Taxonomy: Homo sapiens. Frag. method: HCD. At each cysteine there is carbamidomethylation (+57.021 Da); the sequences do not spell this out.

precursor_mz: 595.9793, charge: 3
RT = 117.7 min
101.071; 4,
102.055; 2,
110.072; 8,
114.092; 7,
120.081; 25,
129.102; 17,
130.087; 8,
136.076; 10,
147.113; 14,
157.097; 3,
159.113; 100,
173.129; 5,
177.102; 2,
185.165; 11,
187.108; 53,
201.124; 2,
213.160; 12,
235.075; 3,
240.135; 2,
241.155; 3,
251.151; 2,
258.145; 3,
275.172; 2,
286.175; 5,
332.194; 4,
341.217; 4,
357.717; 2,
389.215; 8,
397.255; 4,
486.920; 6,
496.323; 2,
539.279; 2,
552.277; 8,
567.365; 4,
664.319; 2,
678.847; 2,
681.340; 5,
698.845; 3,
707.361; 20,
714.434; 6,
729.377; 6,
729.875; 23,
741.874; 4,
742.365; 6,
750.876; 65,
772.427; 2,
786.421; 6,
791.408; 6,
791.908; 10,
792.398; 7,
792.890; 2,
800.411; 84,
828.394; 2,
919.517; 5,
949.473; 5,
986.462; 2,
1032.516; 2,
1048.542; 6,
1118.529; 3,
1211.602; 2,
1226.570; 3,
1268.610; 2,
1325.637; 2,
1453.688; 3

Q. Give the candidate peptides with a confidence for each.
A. SVVSGTLRSAFEYGGQK
Certainty: confident, 99%

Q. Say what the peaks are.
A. 101.071 is imm(Q); 102.055 is imm(E); 120.081 is imm(F); 129.102 is y1-H2O; 130.087 is y1-NH3; 136.076 is imm(Y); 147.113 is y1; 159.113 is a2; 187.108 is b2; 258.145 is y2-NH3; 275.172 is y2; 286.175 is b3; 332.194 is y3; 389.215 is y4; 552.277 is y5; 678.847 is y12(2+); 698.845 is y13-NH3(2+); 707.361 is y13(2+); 741.874 is y14-H2O(2+); 742.365 is y14-NH3(2+); 750.876 is y14(2+); 791.408 is y15-H2O(2+); 791.908 is y15-H2O(2+) iso1; 800.411 is y15(2+); 828.394 is y7; 986.462 is y9

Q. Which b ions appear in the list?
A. b2 and b3.

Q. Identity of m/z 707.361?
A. Ion y13(2+) is the peak at m/z 707.361: the last 13 residues (GTLRSAFEYGGQK), charge 2+.

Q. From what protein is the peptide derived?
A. Delta-1-pyrroline-5-carboxylate dehydrogenase, mitochondrial (ALDH4A1, P30038), residues 331 to 347.

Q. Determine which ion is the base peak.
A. It is a2 at m/z 159.113: the first 2 residues (SV), charge 1+, minus CO.